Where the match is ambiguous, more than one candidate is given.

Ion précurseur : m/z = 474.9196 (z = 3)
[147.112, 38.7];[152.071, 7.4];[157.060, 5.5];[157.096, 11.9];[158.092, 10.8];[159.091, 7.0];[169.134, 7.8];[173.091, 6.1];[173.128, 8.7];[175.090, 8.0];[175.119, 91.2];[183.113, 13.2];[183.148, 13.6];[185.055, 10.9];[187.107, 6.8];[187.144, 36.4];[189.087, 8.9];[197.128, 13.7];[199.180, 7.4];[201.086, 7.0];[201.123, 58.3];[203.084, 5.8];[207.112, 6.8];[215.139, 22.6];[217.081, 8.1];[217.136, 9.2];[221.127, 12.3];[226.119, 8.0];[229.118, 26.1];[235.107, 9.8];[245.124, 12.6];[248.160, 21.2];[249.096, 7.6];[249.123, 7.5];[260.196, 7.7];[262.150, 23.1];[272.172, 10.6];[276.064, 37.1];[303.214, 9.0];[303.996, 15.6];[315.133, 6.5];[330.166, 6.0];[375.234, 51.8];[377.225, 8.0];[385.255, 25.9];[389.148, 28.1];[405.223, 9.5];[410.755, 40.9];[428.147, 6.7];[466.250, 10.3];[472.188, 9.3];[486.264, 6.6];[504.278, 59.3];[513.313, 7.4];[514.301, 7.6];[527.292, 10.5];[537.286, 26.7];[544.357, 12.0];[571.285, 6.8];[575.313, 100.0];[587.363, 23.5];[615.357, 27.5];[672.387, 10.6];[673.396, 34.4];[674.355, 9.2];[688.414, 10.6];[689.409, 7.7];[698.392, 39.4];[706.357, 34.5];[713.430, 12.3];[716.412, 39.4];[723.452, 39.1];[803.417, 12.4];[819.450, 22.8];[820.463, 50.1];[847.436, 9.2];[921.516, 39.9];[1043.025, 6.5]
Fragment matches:
- y1 +K, 147.112
- y2 +R, 303.214
- y4 +QI, 544.357
- y5 +E, 673.396
- y6 +F, 820.463
- y7 +T, 921.516
- y9++ +DL, 575.313
- b3 +LC(cam)D, 389.148
- int. DLT, 330.166
- int. EQIR, 527.292
Possible identities:
1) LC(cam)DLTFEQIRK (prob. 99%)
Formula: C62H103N17O19S | Mass error: +2.3 ppm | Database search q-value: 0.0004 | Order taken from the database: L1-C2, Q8-I9

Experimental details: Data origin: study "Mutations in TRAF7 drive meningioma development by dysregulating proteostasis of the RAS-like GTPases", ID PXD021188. The sample analysed here came from Homo sapiens. Tryptic digests of meningeal cells; about 3 µg peptides on an Ultimate 3000 RSLCnano with in-house C18 column and 140 min gradient, coupled to a Q Exactive HF; data-dependent top-16 acquisition, positive mode, HCD. Conditions of this sample: material: primary meningeal cells; extract: tryptic digest, total proteome. The protease used was trypsin. The measurements were made on Q Exactive HF.